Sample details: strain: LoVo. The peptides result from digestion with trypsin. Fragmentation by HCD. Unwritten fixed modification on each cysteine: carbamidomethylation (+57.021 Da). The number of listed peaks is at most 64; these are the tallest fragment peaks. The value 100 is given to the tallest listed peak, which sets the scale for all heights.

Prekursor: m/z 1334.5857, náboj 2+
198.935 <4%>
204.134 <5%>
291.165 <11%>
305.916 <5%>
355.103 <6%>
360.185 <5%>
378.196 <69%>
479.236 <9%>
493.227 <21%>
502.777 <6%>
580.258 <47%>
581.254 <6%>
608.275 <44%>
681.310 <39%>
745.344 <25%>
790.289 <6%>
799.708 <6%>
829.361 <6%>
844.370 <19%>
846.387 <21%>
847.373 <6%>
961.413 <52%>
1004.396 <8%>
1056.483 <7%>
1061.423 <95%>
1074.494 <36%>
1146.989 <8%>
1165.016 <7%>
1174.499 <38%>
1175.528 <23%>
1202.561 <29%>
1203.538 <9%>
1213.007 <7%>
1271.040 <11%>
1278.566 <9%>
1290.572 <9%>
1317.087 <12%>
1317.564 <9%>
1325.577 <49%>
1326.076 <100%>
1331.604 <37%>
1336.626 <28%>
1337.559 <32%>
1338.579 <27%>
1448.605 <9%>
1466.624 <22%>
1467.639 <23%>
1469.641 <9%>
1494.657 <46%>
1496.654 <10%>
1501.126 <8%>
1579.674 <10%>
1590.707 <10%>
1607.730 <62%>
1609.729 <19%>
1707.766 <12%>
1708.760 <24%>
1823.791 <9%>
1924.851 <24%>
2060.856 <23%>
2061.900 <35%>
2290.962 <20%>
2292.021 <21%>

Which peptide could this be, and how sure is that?
INNHEHTDIQEYIGCYTSDSSGK
Reliability: 0.99

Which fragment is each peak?
204.13 = y2; 291.17 = y3; 378.20 = y4; 493.23 = y5; 580.26 = y6; 681.31 = y7; 844.37 = y8; 1004.40 = y9; 1061.42 = y10; 1174.50 = y11; 1337.56 = y12; 1466.62 = y13; 1707.77 = y15; 2060.86 = y18; 479.24 = b4; 608.28 = b5; 745.34 = b6; 846.39 = b7; 961.41 = b8; 1074.49 = b9; 1202.56 = b10; 1331.60 = b11; 1494.66 = b12; 1607.73 = b13; 2290.96 = b19; 360.19 = y4-18; 1448.61 = y13-18; 829.36 = b7-17; 1056.48 = b9-18; 1590.71 = b13-17; 1325.58 = p-18^2; 1326.08 = p-17^2; 1467.64 = y13+i

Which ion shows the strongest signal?
m/z 1326.076 corresponds to p-17^2, i.e. the whole peptide after loss of ammonia.